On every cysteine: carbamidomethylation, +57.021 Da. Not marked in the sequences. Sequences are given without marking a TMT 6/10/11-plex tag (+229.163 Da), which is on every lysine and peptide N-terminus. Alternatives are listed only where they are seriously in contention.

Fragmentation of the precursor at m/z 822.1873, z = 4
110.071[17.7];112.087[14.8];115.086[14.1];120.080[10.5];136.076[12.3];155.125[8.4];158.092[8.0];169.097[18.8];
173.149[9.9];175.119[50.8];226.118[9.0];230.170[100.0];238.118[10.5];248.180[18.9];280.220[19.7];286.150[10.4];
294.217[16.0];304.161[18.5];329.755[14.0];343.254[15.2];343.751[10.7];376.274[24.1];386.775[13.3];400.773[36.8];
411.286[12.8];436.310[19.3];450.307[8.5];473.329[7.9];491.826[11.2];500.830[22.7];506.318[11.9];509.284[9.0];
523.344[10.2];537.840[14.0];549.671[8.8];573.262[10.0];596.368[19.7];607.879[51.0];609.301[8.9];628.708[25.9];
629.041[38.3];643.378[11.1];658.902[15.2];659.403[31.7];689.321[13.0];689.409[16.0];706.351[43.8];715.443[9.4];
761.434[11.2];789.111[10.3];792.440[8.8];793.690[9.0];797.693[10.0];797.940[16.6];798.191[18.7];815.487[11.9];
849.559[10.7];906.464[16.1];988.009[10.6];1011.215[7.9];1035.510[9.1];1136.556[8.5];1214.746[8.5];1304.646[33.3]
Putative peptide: KVNVTVDYIRPAS(+79.97)PATETVPAFSER
Conf.: leaning
Other candidates: KVNVTVDY(+79.97)IRPASPATETVPAFSER [doubtful]
These differ only in where the modification sits.
Protein: Staphylococcal nuclease domain-containing protein 1 (SND1, Q7KZF4) | Residues: 414-438
Assigned peaks (top candidate): 112.087: imm. R-NH3, 120.080: imm. F, 136.076: imm. Y, 158.092: y1-NH3, 169.097: int(PA), 175.119: y1, 230.170: whole tag, 286.150: y2-H2O, 294.217: b1^2, 304.161: y2, 343.751: b2^2, 400.773: b3^2, 450.307: b4^2, 491.826: b5-H2O^2, 500.830: b5^2, 549.671: b10^3, 607.879: b7^2, 609.301: y5, 689.321: y6-NH3, 689.409: b8^2, 706.351: y6, 797.693: parent-H3PO4^4, 797.940: parent-H3PO4^4 iso1, 798.191: parent-H3PO4^4 iso2, 815.487: b10-NH3^2, 906.464: y8, 1035.510: y9, 1136.556: y10, 1214.746: b7, 1304.646: y12

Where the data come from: The sample was prepared from Homo sapiens. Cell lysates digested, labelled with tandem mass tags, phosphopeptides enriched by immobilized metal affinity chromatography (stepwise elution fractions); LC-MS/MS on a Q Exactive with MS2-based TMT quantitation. The protease here was trypsin. The mass spectrometer used for acquisition was Q Exactive.